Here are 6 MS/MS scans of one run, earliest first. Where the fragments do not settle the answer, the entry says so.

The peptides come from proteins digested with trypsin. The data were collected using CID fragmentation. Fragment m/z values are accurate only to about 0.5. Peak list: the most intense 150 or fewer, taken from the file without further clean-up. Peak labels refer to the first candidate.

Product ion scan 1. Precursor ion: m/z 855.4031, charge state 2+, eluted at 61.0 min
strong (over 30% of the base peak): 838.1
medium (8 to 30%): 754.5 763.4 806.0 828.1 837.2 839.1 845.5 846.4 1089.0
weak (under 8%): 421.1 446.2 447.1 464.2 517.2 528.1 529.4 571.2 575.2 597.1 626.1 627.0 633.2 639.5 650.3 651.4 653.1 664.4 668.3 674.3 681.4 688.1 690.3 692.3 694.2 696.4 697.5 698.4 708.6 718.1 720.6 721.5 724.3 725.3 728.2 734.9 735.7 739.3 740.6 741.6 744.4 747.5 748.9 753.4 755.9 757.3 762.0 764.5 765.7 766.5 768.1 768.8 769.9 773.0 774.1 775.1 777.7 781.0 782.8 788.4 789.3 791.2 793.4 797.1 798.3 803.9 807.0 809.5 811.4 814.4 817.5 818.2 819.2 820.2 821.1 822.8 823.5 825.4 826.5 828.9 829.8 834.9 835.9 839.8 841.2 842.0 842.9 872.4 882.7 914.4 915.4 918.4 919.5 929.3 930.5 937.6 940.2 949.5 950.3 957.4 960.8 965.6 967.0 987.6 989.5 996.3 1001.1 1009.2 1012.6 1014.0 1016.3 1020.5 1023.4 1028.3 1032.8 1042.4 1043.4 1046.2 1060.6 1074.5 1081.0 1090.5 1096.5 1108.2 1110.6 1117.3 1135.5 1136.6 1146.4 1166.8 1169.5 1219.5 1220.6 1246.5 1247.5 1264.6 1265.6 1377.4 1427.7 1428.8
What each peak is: 846.4 = prec-H2O²⁺, 845.5 = y(7)-NH3, 763.4 = y(6), 650.3 = y(5), 1264.6 = y(11), 929.3 = b(9)-H2O, 1060.6 = b(10), 1135.5 = y(10), 1427.7 = y(12), 575.2 = b(5), 1136.6 = y(10) isotope, 949.5 = y(8), 464.2 = y(4), 764.5 = y(6) isotope, 1428.8 = y(12) isotope, 1043.4 = b(10)-NH3, 690.3 = b(6), 950.3 = y(8) isotope, 1020.5 = y(9), 1042.4 = b(10)-H2O, 1265.6 = y(11) isotope, 651.4 = y(5) isotope
Peptide matches:
1) NPAYEDASVLWTESK | high, 90%
Matched intensity: 16%

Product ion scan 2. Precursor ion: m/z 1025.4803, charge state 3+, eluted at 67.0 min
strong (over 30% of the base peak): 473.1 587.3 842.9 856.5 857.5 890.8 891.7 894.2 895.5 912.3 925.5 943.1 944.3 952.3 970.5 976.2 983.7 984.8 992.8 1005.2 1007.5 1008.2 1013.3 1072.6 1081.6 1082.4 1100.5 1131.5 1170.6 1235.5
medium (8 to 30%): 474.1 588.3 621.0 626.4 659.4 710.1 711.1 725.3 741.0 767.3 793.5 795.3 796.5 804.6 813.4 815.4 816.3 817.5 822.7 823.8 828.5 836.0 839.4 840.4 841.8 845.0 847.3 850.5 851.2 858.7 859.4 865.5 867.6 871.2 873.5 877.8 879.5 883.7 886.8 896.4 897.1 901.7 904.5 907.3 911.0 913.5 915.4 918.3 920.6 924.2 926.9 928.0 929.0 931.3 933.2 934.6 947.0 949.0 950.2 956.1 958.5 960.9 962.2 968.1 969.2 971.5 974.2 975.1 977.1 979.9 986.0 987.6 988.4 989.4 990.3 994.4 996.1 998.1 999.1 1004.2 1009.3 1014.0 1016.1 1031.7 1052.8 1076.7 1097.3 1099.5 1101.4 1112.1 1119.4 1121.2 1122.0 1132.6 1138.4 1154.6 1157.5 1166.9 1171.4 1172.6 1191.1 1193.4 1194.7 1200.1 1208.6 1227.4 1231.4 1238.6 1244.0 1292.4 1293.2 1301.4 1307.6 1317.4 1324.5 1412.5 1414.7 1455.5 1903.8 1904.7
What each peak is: 1081.6 = y(19)²⁺, 1007.5 = b(10)-H2O, 912.3 = b(9), 970.5 = y(9), 1131.5 = y(20)²⁺, 1170.6 = y(11), 587.3 = y(5), 856.5 = y(8), 473.1 = y(4), 952.3 = b(17)²⁺, 1100.5 = b(20)-H2O²⁺, 795.3 = b(8)-H2O, 1154.6 = b(11), 1171.4 = y(11) isotope, 1099.5 = y(10), 1903.8 = b(17), 1301.4 = b(24)²⁺, 1208.6 = b(22)²⁺, 1244.0 = b(23)²⁺, 971.5 = y(9) isotope, 725.3 = b(7)-NH3, 1412.5 = b(13), 813.4 = b(8), 828.5 = b(15)²⁺, 1904.7 = b(17) isotope, 588.3 = y(5) isotope, 474.1 = y(4) isotope
Peptide matches:
1) EALENNAAVLEEEENTFAENPTANPTQK as its M+1 isotope | high, 90%
Matched intensity: 25%

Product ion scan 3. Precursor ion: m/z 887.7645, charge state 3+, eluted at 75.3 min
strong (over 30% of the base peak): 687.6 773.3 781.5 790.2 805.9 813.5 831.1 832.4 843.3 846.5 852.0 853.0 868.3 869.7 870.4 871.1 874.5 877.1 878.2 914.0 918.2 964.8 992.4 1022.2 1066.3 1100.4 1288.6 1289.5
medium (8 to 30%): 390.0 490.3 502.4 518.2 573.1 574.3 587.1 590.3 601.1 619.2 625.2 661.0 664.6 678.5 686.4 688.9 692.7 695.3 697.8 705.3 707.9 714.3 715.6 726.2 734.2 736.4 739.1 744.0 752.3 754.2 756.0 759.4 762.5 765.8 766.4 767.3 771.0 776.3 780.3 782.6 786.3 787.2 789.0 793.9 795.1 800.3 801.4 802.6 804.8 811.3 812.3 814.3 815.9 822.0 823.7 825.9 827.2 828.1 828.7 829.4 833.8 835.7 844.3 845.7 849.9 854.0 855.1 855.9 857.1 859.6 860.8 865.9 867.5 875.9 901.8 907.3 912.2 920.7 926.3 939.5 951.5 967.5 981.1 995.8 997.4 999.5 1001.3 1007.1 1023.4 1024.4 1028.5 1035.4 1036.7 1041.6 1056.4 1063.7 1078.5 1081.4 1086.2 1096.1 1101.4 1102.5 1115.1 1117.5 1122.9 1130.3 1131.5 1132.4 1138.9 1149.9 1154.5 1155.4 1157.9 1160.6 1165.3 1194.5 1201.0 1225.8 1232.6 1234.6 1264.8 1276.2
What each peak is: 781.5 = y(15)²⁺, 687.6 = y(13)²⁺, 871.1 = b(17)²⁺, 831.1 = y(16)²⁺ or b(8), 1022.2 = y(20)²⁺, 964.8 = y(19)²⁺, 1288.6 = b(13), 1289.5 = b(13) isotope, 1100.4 = b(11), 1001.3 = b(10), 619.2 = b(6), 1101.4 = b(11) isotope, 734.2 = b(7), 1035.4 = y(10), 390.0 = y(3), 590.3 = y(5)
Peptide matches:
1) AAEAFEDPGLVGMPQLN(deam)GTTALSNTR | moderate, 75%

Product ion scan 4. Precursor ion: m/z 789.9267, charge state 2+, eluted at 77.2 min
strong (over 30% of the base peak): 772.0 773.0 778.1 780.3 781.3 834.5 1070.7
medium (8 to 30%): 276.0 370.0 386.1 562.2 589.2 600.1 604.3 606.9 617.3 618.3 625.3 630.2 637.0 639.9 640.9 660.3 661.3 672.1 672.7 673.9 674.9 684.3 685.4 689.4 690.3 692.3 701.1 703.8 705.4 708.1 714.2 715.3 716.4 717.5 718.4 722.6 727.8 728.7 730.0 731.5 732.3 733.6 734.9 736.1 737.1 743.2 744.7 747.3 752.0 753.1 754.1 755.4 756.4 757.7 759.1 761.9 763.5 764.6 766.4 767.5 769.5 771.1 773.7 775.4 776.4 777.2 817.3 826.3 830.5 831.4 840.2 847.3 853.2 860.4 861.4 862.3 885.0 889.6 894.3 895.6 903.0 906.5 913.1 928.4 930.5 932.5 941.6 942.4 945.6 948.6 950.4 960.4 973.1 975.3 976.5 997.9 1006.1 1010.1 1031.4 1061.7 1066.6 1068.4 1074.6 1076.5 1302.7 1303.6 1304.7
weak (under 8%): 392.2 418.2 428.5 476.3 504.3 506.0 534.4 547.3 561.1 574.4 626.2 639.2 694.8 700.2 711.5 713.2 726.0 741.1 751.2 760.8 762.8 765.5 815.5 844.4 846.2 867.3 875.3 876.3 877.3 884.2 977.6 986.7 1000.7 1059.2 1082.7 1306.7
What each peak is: 780.3 = prec-H2O²⁺, 731.5 = y(7), 1302.7 = y(12), 1074.6 = y(10), 1303.6 = y(12) isotope, 860.4 = y(8), 618.3 = y(6), 861.4 = y(8) isotope, 547.3 = y(5), 504.3 = b(4), 418.2 = y(4), 476.3 = a(4), 700.2 = b(6)-H2O
Peptide matches:
1) FKDLVDEIAESLAK as its M+1 isotope | very high, 99%
Matched intensity: 9%

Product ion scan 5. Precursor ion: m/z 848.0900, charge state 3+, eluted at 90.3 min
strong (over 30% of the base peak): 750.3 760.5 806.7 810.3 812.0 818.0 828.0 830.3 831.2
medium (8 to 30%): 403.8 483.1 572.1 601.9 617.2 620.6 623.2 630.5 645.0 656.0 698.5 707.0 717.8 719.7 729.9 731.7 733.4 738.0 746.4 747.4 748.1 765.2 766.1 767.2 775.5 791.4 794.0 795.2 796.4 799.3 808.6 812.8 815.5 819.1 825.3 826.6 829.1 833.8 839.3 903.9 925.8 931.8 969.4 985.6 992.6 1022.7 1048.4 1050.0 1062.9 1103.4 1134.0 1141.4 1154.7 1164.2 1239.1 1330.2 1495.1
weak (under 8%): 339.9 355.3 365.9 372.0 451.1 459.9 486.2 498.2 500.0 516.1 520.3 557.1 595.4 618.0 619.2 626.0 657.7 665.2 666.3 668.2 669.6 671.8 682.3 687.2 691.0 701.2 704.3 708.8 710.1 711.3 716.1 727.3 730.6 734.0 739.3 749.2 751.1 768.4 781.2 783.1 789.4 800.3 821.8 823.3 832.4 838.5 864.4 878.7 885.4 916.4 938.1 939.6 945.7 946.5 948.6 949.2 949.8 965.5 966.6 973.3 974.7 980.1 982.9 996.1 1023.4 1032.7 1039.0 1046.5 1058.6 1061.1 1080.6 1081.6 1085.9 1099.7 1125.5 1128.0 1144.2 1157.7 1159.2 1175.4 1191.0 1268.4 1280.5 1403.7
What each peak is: 810.3 = b(17)²⁺, 760.5 = y(15)²⁺, 818.0 = y(16)²⁺, 746.4 = b(16)²⁺, 791.4 = y(7), 1134.0 = b(23)²⁺, 1103.4 = y(22)²⁺, 451.1 = b(4), 789.4 = b(8)-H2O, 486.2 = y(4)
Peptide matches:
1) TYADTVGVVDLGGGSVQMAYAIPEK as its M+1 isotope | low, 40%

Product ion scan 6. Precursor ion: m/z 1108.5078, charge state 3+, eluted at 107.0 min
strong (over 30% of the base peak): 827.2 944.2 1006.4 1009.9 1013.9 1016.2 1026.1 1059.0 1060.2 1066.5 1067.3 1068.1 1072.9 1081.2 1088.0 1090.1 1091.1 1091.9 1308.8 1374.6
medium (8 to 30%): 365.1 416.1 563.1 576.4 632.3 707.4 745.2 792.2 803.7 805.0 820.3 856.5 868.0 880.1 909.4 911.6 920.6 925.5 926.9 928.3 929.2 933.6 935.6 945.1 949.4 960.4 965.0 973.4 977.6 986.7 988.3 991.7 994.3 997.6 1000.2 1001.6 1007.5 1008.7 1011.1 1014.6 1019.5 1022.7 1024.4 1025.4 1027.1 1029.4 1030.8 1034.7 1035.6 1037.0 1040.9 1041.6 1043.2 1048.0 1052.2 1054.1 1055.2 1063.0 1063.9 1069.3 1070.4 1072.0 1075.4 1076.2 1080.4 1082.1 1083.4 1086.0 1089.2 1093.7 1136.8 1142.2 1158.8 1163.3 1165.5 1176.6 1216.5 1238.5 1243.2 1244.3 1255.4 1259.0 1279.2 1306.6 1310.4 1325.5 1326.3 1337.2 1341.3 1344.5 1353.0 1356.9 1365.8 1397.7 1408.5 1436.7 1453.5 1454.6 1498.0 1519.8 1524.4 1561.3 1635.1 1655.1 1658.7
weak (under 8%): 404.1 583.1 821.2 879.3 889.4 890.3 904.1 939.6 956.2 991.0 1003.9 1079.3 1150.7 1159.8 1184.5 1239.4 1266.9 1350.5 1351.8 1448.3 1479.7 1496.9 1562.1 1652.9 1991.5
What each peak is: 1026.1 = y(20)-H2O²⁺, 1308.8 = b(25)²⁺, 1374.6 = b(26)²⁺, 1006.4 = y(9), 576.4 = y(5), 820.3 = y(7), 1043.2 = b(20)²⁺, 935.6 = y(18)²⁺, 792.2 = b(7), 1007.5 = y(9) isotope, 416.1 = y(4), 986.7 = b(19)²⁺, 707.4 = y(6), 994.3 = b(9), 1325.5 = b(12), 1326.3 = b(12) isotope, 365.1 = a(3), 805.0 = y(15)²⁺, 1238.5 = y(11), 1408.5 = y(13), 1351.8 = y(12), 821.2 = y(7) isotope, 1239.4 = y(11) isotope, 879.3 = b(8)
Peptide matches:
1) NYDGDVQSDFLAQGFGSLGLMTSVLMC(cam)PDGK as its M+1 isotope | moderate, 65%
2) NYDGDVQSDFLAQ(deam)GFGSLGLMTSVLMC(cam)PDGK | very low, 20%
The 1 Da shift has two readings: isotope or deamidation.